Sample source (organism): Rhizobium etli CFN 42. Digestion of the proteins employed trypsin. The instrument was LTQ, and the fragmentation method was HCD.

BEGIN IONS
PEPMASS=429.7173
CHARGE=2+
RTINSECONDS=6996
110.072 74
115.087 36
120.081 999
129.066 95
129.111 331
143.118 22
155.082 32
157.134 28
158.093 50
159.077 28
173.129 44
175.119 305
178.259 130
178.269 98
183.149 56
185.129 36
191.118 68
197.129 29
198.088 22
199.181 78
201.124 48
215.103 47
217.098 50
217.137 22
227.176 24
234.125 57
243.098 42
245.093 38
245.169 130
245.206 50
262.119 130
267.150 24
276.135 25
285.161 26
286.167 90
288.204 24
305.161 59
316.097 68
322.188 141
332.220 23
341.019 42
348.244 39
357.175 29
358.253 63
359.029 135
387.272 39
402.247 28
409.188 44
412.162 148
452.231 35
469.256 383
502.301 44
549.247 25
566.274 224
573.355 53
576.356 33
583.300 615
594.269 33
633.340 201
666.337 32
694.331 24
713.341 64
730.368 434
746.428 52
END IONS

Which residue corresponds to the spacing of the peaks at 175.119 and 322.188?
gap=147.069; residue=phenylalanine (F); residue mass=147.068

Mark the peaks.
  120.081 imm. F
  583.300 y4
  730.368 y5
  469.256 y3
  175.119 y1
  566.274 y4-NH3
  322.188 y2
  262.119 internal FN
  129.066 b2
  713.341 y5-NH3
  305.161 y2-NH3
  234.125 internal FN-CO
  158.093 y1-NH3
  409.188 internal FNF
  452.231 y3-NH3
  357.175 y5-NH3²⁺
  276.135 b3

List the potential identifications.
GAFNFFR - high

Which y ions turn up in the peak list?
y1, y2, y3, y4 and y5.